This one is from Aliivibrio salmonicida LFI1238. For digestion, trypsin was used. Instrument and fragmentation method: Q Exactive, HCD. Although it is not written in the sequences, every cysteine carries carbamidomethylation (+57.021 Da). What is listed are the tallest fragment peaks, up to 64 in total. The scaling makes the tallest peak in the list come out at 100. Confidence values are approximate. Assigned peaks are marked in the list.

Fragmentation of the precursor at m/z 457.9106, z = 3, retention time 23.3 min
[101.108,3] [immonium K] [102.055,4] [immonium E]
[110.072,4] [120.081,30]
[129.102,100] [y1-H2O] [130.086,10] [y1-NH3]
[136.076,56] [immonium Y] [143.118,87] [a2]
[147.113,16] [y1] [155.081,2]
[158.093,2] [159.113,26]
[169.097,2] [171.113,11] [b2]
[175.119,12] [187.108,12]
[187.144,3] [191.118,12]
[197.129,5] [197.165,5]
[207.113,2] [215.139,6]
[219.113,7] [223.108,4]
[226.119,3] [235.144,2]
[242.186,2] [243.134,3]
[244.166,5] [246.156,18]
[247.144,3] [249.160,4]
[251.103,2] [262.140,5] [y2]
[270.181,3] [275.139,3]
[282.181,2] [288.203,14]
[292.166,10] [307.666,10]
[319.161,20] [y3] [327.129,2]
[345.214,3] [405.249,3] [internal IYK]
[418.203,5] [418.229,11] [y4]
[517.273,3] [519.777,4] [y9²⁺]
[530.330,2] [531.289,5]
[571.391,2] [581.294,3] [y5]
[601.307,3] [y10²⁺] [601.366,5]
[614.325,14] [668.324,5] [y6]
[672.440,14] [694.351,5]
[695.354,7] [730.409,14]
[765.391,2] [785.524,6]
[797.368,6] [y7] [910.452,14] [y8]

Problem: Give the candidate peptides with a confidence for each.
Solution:
1. GIYKLESYVGDK - firm
Looks chimeric with: FAYLGDAR (2+), giving 175.119 y1, 219.113 b2, 246.156 y2, 418.203 y4, 531.289 y5, 694.351 y6, 765.391 y7